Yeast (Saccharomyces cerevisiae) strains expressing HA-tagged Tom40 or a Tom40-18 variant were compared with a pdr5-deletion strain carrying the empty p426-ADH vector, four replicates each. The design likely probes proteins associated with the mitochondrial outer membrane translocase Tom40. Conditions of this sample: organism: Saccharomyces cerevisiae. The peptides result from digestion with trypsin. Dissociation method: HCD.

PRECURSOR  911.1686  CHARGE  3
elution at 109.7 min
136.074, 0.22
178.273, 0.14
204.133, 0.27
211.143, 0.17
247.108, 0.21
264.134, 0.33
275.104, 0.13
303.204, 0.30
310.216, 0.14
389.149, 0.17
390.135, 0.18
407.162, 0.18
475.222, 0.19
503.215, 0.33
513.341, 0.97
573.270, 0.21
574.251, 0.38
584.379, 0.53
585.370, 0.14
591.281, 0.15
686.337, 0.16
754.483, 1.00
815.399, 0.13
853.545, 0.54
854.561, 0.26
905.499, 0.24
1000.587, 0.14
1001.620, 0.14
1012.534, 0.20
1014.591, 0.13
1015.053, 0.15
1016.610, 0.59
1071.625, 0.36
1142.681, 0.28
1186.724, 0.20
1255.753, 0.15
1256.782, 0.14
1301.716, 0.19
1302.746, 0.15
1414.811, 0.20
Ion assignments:
  204.133 y2
  303.204 y3
  513.341 y5
  584.379 y6
  754.483 y8
  853.545 y9
  1016.610 y10
  1186.724 y12
  1414.811 y14
  1014.591 y19²⁺
  407.162 b3
  591.281 b5
  275.104 b2-NH3
  389.149 b3-H2O
  390.135 b3-NH3
  503.215 b4-NH3
  573.270 b5-H2O
  574.251 b5-NH3
  686.337 b6-H2O
  815.399 b7-H2O
  264.134 a2
  905.499 parent-NH3³⁺
  211.143 int(PL)
  310.216 int(PLV)
  136.074 imm. Y
Peptide call: QYDLAIELENKLDGIYVGIAPLVGK
Assignment confidence: very strong, 99%
Alternative assignments: -
Modifications: none
Chemical formula: C126H203N29O38
Explained intensity: 73%
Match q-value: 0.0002
Observed mass: 2730.484 Da